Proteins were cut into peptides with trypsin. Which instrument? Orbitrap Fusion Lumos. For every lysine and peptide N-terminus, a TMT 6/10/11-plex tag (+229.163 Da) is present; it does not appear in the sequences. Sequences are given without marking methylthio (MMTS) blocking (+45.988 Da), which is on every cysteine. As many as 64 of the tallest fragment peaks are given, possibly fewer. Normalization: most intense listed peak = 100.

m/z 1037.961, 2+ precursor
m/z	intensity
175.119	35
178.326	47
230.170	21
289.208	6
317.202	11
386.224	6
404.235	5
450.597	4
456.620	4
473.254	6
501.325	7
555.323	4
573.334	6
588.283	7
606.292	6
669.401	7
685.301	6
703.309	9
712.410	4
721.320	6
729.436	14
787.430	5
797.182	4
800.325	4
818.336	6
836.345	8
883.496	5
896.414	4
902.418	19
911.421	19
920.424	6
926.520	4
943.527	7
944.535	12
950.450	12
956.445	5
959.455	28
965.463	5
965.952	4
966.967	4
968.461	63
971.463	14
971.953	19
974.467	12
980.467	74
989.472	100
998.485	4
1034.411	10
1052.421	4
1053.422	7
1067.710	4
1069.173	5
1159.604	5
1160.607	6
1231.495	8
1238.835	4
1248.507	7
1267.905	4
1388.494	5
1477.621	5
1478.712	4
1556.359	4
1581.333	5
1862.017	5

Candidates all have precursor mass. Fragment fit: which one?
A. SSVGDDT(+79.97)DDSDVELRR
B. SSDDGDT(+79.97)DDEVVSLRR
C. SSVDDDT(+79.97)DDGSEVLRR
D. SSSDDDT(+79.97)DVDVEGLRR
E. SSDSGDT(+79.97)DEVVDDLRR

Chosen: D (SSSDDDT(+79.97)DVDVEGLRR).

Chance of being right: 99%
Explained peaks: 175.119 = y1 | 230.170 = intact tag | 289.208 = a1 | 317.202 = b1 | 386.224 = b2-H2O | 404.235 = b2 | 473.254 = b3-H2O | 501.325 = y4 | 588.283 = b4-H2O | 606.292 = b4 | 703.309 = b5-H2O | 712.410 = y6-NH3 | 721.320 = b5 | 729.436 = y6 | 818.336 = b6-H2O | 836.345 = b6 | 943.527 = y8 | 1034.411 = b8-H3PO4 | 1248.507 = b10-H3PO4